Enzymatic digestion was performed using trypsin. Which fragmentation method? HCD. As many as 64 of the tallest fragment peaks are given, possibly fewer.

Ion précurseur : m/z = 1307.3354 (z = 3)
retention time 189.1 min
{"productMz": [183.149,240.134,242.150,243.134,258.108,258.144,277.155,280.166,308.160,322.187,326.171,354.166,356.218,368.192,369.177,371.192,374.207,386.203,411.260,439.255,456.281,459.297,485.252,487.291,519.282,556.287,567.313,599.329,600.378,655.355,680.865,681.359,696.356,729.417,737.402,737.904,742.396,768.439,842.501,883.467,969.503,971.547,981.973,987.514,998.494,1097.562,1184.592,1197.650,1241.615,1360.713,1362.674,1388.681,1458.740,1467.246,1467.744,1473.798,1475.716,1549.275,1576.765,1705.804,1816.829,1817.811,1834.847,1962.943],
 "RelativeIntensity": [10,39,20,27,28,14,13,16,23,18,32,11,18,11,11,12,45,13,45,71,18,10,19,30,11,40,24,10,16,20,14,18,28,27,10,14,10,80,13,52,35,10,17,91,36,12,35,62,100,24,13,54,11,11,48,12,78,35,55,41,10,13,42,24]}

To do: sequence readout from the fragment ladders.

Neutral mass 3918.984 Da (precursor m/z 1307.3354, 3+).

y series, C-terminal residue first, counted from water plus a proton (19.018):
y2 322.187: +303.169 = a gap consistent with F + R
y3 485.252: +163.065 = Y
y4 556.287: +71.035 = A
y5 655.355: +99.068 = V
y6 768.439: +113.084 = L/I
y7 883.467: +115.028 = D
y8 998.494: +115.027 = D
y9 1097.562: +99.068 = V
y10 1184.592: +87.030 = S
y11 1241.615: +57.023 = G
y12 1388.681: +147.066 = F
y13 1475.716: +87.035 = S
y14 1576.765: +101.049 = T
y15 1705.804: +129.039 = E
y16 1834.847: +129.043 = E
y17 1962.943: +128.096 = K
From the last y ion to the whole peptide (MH+): 1957.05 = an unresolved gap

b series, reading in from the N-terminus, initial value a proton (1.007):
b(n) 326.171: +325.164 = an unresolved gap
b(n) 439.255: +113.084 = L/I
b(n) 567.313: +128.058 = Q
b(n) 696.356: +129.043 = E
b(n) 987.514: +291.158 = a gap consistent with K + Y
b(n) 1197.650: +210.136 = a gap consistent with L/I + P
b(n) 1360.713: +163.063 = Y
b(n) 1473.798: +113.085 = L/I

Joining the ladders at b 1473.798 and y 1962.943: 484.26 = an unresolved gap

The steps fix <325.164>LQE<291.158><210.136>YL<484.26>KEETSFGSVDDLVAY<303.169>, where a mass stands for residues that they leave open. L = Leu or Ile.

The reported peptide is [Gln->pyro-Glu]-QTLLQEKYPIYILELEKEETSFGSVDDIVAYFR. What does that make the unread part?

[Gln->pyro-Glu]-QTL weighs 325.164, for the gap of 325.164.
KY weighs 291.158, for the gap of 291.158.
PI weighs 210.137, for the gap of 210.136.
LELE weighs 484.253, for the gap of 484.26.
FR weighs 303.170, for the gap of 303.169.
Its calculated mass is 3918.982 Da, and the precursor gives 3918.984.

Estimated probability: 0.99
Labelled peaks: 240.134 = EK-H2O internal, 242.150 = LQ internal, 243.134 = LE internal, 258.108 = QE internal, 258.144 = EK internal, 277.155 = IY internal, 308.160 = b3-H2O, 322.187 = y2, 326.171 = b3, 356.218 = ILE internal, 368.192 = QEK-H2O internal, 371.192 = LQE internal, 374.207 = YPI internal, 386.203 = QEK internal, 411.260 = a4, 439.255 = b4, 456.281 = TLLQ internal, 485.252 = y3, 487.291 = PIYI internal, 519.282 = YILE internal, 556.287 = y4, 567.313 = b5, 599.329 = b10++, 600.378 = PIYIL internal, 655.355 = y5, 680.865 = b11++, 696.356 = b6, 729.417 = PIYILE internal, 737.402 = b12++, 737.904 = b12++ M+1, 768.439 = y6, 883.467 = y7, 969.503 = b8-H2O, 981.973 = y17++, 987.514 = b8, 998.494 = y8, 1097.562 = y9, 1184.592 = y10, 1197.650 = b10, 1241.615 = y11, 1360.713 = b11, 1388.681 = y12, 1458.740 = y25-NH3++, 1467.246 = y25++, 1473.798 = b12, 1475.716 = y13, 1576.765 = y14, 1705.804 = y15, 1816.829 = y16-H2O, 1817.811 = y16-NH3, 1834.847 = y16, 1962.943 = y17